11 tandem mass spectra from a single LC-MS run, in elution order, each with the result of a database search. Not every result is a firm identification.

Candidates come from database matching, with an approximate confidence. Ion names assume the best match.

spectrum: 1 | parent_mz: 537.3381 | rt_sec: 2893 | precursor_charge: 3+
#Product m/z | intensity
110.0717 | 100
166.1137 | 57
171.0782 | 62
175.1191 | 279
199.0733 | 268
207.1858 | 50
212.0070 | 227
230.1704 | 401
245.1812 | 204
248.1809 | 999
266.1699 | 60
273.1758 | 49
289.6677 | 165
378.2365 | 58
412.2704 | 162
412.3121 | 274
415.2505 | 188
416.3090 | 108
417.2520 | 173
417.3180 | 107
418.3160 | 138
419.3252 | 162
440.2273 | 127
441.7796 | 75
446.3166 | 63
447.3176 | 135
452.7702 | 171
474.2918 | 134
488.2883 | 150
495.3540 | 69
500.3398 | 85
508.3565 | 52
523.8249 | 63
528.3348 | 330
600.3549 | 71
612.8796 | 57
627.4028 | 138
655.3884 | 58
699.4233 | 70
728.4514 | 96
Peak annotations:
175.1191	y(1)
166.1137	y(2)²⁺
441.7796	y(7)²⁺
415.2505	b(2)
528.3348	b(3)
627.4028	b(4)
728.4514	b(5)
500.3398	a(3)
230.1704	tag ion
Ranking:
1. (tmt)-ANLVTPIIVERR (confident, 99%)
Mods: a TMT 6/10/11-plex tag on the N-terminus; Monoisotopic mass: 1608.9878 Da; Precursor error: +2.9 ppm

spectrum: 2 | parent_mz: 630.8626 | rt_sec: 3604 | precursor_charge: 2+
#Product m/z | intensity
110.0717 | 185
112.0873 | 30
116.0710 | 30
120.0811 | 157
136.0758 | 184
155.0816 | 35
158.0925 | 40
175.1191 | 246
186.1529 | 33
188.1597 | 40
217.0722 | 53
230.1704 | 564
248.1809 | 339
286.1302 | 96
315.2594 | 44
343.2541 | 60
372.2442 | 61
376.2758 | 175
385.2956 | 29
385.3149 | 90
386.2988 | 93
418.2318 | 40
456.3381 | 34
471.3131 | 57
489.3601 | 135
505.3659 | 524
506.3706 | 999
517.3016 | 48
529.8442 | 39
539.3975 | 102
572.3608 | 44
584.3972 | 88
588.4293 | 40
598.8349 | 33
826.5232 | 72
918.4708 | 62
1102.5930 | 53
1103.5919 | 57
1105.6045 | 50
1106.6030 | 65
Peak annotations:
175.1191	y(1)
918.4708	y(7)
343.2541	b(1)
456.3381	b(2)
584.3972	b(3)
826.5232	b(5)
158.0925	y(1)-NH3
315.2594	a(1)
112.0873	imm R-NH3
230.1704	tag ion
Ranking:
1. (tmt)-ILQLEMER (fairly confident, 90%)
Mods: a TMT 6/10/11-plex tag on the N-terminus; Monoisotopic mass: 1259.7110 Da; Precursor error: -0.3 ppm

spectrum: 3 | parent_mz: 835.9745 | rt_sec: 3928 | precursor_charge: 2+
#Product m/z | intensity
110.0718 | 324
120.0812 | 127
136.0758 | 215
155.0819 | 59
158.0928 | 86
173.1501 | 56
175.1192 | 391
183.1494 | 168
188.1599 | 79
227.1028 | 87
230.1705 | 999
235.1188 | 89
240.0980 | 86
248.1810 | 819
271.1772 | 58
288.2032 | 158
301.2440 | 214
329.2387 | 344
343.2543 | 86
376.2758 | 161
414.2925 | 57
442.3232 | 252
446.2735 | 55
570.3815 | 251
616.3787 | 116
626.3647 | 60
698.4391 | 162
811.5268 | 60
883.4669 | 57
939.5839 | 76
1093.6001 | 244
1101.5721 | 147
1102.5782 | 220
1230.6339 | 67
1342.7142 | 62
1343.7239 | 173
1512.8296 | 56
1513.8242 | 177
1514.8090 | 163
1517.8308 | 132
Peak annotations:
175.1192	y(1)
288.2032	y(2)
1101.5721	y(10)
1342.7142	y(12)
329.2387	b(1)
442.3232	b(2)
570.3815	b(3)
158.0928	y(1)-NH3
271.1772	y(2)-NH3
301.2440	a(1)
230.1705	tag ion
Ranking:
1. (tmt)-VIQPLSQMGAEIR (fairly confident, 90%)
Mods: a TMT 6/10/11-plex tag on the N-terminus; Monoisotopic mass: 1669.9388 Da; Precursor error: -2.6 ppm; Source protein: 3-phosphoshikimate 1-carboxyvinyltransferase (aroA, Q31RQ5); Residues: 145-157

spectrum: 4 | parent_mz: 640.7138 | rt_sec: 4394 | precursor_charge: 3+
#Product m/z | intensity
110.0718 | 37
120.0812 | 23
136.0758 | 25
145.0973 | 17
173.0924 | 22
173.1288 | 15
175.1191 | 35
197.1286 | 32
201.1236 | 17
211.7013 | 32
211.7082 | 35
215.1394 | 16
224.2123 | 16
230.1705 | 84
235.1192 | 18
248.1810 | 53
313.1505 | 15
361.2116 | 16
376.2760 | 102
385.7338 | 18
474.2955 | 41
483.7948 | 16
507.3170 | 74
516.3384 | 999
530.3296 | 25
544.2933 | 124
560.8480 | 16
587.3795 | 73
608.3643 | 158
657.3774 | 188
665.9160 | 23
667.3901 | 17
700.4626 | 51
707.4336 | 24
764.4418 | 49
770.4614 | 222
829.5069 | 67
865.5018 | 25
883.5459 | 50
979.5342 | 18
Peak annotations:
376.2760	y(1)
507.3170	y(2)
608.3643	y(3)
707.4336	y(4)
865.5018	y(6)
544.2933	b(3)
657.3774	b(4)
770.4614	b(5)
883.5459	b(6)
230.1705	tag ion
Ranking:
1. (tmt)-QADLLITAGTVTMK(tmt) (confident, 99%)
Mods: a TMT 6/10/11-plex tag on the N-terminus and a TMT 6/10/11-plex tag on K14; Monoisotopic mass: 1919.1167 Da; Precursor error: +1.5 ppm; Source protein: NAD(P)H-quinone oxidoreductase subunit K (ndhK, Q31P08); Residues: 80-93

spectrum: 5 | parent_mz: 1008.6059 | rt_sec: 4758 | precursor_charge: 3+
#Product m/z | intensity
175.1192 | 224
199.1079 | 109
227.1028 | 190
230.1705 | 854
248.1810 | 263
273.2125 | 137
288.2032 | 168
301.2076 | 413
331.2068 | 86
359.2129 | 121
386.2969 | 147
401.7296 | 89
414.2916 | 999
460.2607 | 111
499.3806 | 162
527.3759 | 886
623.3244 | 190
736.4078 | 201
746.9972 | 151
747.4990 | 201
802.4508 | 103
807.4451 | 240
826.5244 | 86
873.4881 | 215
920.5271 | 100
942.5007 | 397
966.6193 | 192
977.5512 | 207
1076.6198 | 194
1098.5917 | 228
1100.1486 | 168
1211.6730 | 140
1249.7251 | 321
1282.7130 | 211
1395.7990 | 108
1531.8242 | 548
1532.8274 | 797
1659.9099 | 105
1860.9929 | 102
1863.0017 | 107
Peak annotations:
175.1192	y(1)
1531.8242	y(15)
301.2076	b(1)
414.2916	b(2)
527.3759	b(3)
826.5244	b(6)
746.9972	b(10)²⁺
273.2125	a(1)
386.2969	a(2)
499.3806	a(3)
230.1705	tag ion
747.4990	b(10)²⁺ 13C
1532.8274	y(15) 13C
Ranking:
1. (tmt)-ALIPTTPVLK(tmt)PGGYLLTVQGATQAR (fairly confident, 90%)
Mods: a TMT 6/10/11-plex tag on the N-terminus and a TMT 6/10/11-plex tag on K10; Monoisotopic mass: 3022.7949 Da; Precursor error: +0.3 ppm; Source protein: Probable peptidase (Synpcc7942_1925, Q31LW4); Residues: 74-98
Another precursor seems to contribute: (tmt)-ETYLALGVPGASVAEGVR, charge 2, m/z 1009.56; its peaks: y(3) 331.2068, b(2) 460.2607, b(3) 623.3244, b(4) 736.4078, b(5) 807.4451, b(6) 920.5271, y(10) 942.5007, b(7) 977.5512, b(8) 1076.6198, y(12) 1098.5917, y(13) 1211.6730, y(14) 1282.7130, y(15) 1395.7990, y(17) 1659.9099

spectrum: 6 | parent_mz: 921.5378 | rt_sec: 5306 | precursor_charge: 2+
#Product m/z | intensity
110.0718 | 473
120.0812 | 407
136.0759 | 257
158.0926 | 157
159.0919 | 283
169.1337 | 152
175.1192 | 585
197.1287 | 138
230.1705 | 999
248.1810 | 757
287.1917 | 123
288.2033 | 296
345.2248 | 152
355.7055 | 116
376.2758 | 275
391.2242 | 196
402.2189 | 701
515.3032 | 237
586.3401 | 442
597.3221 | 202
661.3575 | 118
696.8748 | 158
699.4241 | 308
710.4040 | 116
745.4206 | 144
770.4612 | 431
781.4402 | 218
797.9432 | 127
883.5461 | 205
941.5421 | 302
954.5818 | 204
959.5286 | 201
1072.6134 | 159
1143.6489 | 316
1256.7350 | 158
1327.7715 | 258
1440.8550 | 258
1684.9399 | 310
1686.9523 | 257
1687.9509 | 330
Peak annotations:
175.1192	y(1)
345.2248	y(3)
959.5286	y(9)
1072.6134	y(10)
1143.6489	y(11)
1256.7350	y(12)
1327.7715	y(13)
1440.8550	y(14)
287.1917	b(1)
402.2189	b(2)
515.3032	b(3)
586.3401	b(4)
699.4241	b(5)
770.4612	b(6)
883.5461	b(7)
954.5818	b(8)
158.0926	y(1)-NH3
230.1705	tag ion
Ranking:
1. (tmt)-GDIALAIALSQQSLGR (confident, 99%)
Mods: a TMT 6/10/11-plex tag on the N-terminus; Monoisotopic mass: 1841.0574 Da; Precursor error: +2.0 ppm; Source protein: Cell division protein Ftn2 (Synpcc7942_1943, Q93AK0); Residues: 129-144
Another precursor seems to contribute: (tmt)-THELALNQGQAWLTETLQLM(ox)GC(cam)PVAVSAELR, charge 4, m/z 921.23; its peaks: y(2) 288.2033, b(3) 597.3221, b(4) 710.4040, y(7) 745.4206, b(5) 781.4402, y(9) 941.5421

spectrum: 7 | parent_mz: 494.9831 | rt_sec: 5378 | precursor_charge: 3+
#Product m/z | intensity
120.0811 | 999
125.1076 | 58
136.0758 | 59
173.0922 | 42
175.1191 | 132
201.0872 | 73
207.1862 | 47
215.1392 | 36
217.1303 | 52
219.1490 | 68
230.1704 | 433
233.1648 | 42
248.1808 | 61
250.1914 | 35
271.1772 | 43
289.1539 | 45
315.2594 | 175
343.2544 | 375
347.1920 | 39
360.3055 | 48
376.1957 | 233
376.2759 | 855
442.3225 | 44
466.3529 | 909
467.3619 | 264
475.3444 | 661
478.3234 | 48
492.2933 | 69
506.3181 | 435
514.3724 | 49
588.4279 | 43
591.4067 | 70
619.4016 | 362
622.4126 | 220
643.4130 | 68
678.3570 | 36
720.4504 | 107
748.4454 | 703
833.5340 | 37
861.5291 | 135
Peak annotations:
376.2759	y(1)
475.3444	y(2)
622.4126	y(3)
343.2544	b(1)
506.3181	b(2)
619.4016	b(3)
748.4454	b(4)
861.5291	b(5)
315.2594	a(1)
478.3234	a(2)
591.4067	a(3)
720.4504	a(4)
833.5340	a(5)
120.0811	imm F
136.0758	imm Y
230.1704	tag ion
Ranking:
1. (tmt)-IYLELFVK(tmt) (confident, 99%)
Mods: a TMT 6/10/11-plex tag on the N-terminus and a TMT 6/10/11-plex tag on K8; Monoisotopic mass: 1481.9263 Da; Precursor error: +0.8 ppm; Source protein: GTPase Era (era, Q31RX7); Residues: 282-289

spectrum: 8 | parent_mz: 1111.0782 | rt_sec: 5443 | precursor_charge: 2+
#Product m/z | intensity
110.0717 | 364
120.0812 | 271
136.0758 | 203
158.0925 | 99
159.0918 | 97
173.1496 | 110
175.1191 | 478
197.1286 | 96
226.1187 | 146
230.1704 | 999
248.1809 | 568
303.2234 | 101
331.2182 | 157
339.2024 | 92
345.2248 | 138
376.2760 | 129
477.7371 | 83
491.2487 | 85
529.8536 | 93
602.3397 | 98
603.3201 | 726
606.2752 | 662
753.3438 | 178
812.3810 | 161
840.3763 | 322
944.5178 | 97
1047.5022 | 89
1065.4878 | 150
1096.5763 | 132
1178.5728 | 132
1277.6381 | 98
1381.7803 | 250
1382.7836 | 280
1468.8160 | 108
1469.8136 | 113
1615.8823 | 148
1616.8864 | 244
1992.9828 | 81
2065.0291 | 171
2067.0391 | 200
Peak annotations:
175.1191	y(1)
603.3201	y(5)
944.5178	y(8)
1381.7803	y(13)
1468.8160	y(14)
1615.8823	y(15)
331.2182	b(1)
491.2487	b(2)
606.2752	b(3)
753.3438	b(4)
840.3763	b(5)
1065.4878	b(8)
1178.5728	b(9)
1277.6381	b(10)
158.0925	y(1)-NH3
303.2234	a(1)
812.3810	a(5)
226.1187	int(PGA)
339.2024	int(PGAL)
120.0812	imm F
230.1704	tag ion
1382.7836	y(13) 13C
1469.8136	y(14) 13C
1616.8864	y(15) 13C
Ranking:
1. (tmt)-TC(cam)DFSPGALVLLDLNNSR (confident, 99%)
Mods: a TMT 6/10/11-plex tag on the N-terminus and carbamidomethylation on C2; Monoisotopic mass: 2220.1412 Da; Precursor error: +0.3 ppm

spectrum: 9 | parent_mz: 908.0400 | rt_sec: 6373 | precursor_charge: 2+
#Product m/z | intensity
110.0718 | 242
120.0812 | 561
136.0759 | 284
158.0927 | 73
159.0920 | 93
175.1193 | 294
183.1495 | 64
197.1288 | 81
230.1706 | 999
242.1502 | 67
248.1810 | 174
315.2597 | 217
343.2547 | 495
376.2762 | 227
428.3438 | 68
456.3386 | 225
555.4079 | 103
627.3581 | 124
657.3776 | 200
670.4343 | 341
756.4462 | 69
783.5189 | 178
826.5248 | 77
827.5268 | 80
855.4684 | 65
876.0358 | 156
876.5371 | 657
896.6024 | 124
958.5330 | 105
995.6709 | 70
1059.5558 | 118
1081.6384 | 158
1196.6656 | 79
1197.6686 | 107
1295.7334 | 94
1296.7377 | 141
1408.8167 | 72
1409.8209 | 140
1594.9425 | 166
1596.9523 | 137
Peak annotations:
175.1193	y(1)
343.2547	b(1)
456.3386	b(2)
555.4079	b(3)
670.4343	b(4)
783.5189	b(5)
896.6024	b(6)
995.6709	b(7)
158.0927	y(1)-NH3
627.3581	y(7)-CH4SO
855.4684	y(9)-CH4SO
1081.6384	y(11)-CH4SO
1196.6656	y(12)-CH4SO
1295.7334	y(13)-CH4SO
1408.8167	y(14)-CH4SO
315.2597	a(1)
428.3438	a(2)
876.0358	precursor-CH4SO²⁺
242.1502	int(GLA)
230.1706	tag ion
1197.6686	y(12)-CH4SO 13C
1296.7377	y(13)-CH4SO 13C
Ranking:
1. (tmt)-LIVDLIVEGGLAAM(ox)R (confident, 99%)
Mods: a TMT 6/10/11-plex tag on the N-terminus and oxidation on M14; Monoisotopic mass: 1814.0538 Da; Precursor error: +6.4 ppm

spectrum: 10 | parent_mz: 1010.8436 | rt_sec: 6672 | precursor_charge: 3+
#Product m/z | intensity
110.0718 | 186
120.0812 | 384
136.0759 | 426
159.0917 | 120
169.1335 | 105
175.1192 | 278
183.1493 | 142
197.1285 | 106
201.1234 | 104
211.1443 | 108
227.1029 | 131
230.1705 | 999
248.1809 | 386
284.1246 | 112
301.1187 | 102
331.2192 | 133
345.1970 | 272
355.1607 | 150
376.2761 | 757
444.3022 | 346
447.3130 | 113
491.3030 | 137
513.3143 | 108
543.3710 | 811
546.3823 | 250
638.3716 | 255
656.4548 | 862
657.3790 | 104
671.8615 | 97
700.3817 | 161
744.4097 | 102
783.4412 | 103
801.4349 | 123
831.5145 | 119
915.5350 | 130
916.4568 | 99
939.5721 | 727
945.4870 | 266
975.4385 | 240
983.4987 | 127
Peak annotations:
376.2761	y(1)
546.3823	y(3)
831.5145	y(6)
975.4385	b(7)
284.1246	int(PDA)
120.0812	imm F
136.0759	imm Y
230.1705	tag ion
Ranking:
1. (tmt)-C(cam)PDATSNPYLAFAAM(ox)LC(cam)AGIDGIK(tmt) (tentative, 60%)

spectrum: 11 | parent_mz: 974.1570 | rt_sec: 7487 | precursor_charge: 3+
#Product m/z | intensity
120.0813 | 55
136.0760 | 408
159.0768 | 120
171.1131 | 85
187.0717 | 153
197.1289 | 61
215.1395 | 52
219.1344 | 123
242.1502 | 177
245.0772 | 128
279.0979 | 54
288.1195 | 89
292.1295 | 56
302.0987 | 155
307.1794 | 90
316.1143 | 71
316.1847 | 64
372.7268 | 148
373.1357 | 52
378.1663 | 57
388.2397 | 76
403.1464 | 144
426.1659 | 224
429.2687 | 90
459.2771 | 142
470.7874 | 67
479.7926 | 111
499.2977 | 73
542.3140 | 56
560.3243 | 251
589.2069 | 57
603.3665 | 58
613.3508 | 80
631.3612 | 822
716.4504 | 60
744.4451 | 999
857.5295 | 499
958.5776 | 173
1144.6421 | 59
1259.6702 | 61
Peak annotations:
219.1344	y(2)
388.2397	b(2)
459.2771	b(3)
560.3243	b(4)
631.3612	b(5)
744.4451	b(6)
857.5295	b(7)
958.5776	b(8)
1144.6421	b(10)
1259.6702	b(11)
542.3140	b(4)-H2O
613.3508	b(5)-H2O
603.3665	a(5)
716.4504	a(6)
159.0768	int(TG)
171.1131	int(IG)
187.0717	int(GE)
197.1289	int(LT-H2O)
215.1395	int(LT)
242.1502	int(IGA)
245.0772	int(ED)
279.0979	int(DY)
288.1195	int(TGE)
292.1295	int(GAY)
302.0987	int(GED)
316.1143	int(EDA)
373.1357	int(GEDA)
378.1663	int(DYV)
403.1464	int(TGED)
426.1659	int(YFD)
120.0813	imm F
136.0760	imm Y
Ranking:
1. (tmt)-SAATALLTGEDADEAGAYFDYVIGALS (fairly confident, 90%)
Mods: a TMT 6/10/11-plex tag on the N-terminus; Monoisotopic mass: 2919.4229 Da; Precursor error: +9.0 ppm; Source protein: Allophycocyanin alpha chain (apcA, P06112); Residues: 135-161

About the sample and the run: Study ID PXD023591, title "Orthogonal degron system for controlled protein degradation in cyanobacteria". Biological source: Synechococcus elongatus PCC 7942 = FACHB-805. Conditions of this sample: strain: PCC 7942; method: TMT labelling, nanoLC-MS/MS Q Exactive HF-X, HCD DDA; mixed conditions: uninduced, 2 h induced, 4 h induced degron system (3 replicates each). Proteins were digested with trypsin.